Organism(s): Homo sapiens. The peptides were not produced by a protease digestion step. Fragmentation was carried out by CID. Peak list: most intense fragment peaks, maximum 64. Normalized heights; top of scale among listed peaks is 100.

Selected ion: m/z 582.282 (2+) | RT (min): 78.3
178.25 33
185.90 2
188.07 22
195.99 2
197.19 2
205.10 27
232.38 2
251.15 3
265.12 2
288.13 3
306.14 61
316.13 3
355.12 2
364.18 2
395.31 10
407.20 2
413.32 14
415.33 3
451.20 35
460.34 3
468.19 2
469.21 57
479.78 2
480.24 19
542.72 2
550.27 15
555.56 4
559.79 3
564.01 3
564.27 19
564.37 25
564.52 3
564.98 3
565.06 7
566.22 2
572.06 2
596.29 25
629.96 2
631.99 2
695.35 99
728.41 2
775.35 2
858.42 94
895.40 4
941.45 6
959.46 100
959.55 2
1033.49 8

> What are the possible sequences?
HLMDVVYTW - very strong, 99%

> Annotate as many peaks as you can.
205.10 y1 | 251.15 b2 | 265.12 YT internal | 288.13 y2-H2O | 306.14 y2 | 364.18 b3-H2O | 451.20 y3-H2O | 469.21 y3 | 480.24 b8++ | 550.27 y4-H2O | 596.29 b5 | 695.35 b6 | 858.42 b7 | 895.40 y7-H2O | 941.45 b8-H2O | 959.46 b8